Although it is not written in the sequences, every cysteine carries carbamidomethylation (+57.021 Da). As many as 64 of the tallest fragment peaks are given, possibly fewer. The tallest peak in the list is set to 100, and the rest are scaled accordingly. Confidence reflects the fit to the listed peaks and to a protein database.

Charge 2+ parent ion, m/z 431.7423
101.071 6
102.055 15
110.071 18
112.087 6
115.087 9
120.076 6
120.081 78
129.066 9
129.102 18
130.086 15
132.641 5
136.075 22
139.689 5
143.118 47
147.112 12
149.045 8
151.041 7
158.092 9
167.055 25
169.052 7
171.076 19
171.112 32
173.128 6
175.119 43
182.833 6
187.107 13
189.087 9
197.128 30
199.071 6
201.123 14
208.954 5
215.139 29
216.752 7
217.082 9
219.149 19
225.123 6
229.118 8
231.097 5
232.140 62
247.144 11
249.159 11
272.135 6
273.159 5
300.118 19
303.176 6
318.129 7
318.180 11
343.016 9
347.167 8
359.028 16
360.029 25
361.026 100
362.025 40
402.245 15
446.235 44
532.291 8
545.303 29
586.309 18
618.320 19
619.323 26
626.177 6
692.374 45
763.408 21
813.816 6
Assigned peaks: y1 +R = 175.119 | y2 +G = 232.140 | y3 +D = 347.167 | y4 +V = 446.235 | y5 +V = 545.303 | y5^2 = 273.159 | y6 +F = 692.374 | y7 +A = 763.408 | b2 +VA = 171.112 | b3 +F = 318.180 | y1-NH3 = 158.092 | a2 = 143.118 | Imm-R-NH3 = 112.087 | Imm-F = 120.081
Top hit: VAFVVDGR
Match confidence: near certain, 99%
Modifications: none
Formula: C39H63N11O11
Precursor mass error: -0.9 ppm
Intensity explained: 38%
Bond coverage: 7 of 7
Protein: Fluoroquinolones export ATP-binding protein Rv2688c (Rv2688c, P9WQL7)
Residues: 216-223
Measured neutral mass: 861.470 Da

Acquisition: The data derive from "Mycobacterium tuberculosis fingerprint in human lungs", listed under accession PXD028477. Species listed for the study: Homo sapiens and Mycobacterium tuberculosis H37Rv. Conditions of this sample: material: exhaled breath condensate; extract: total protein, trypsin digest. Enzymatic digestion was performed using trypsin. Tandem mass spectra were obtained on Q Exactive HF-X.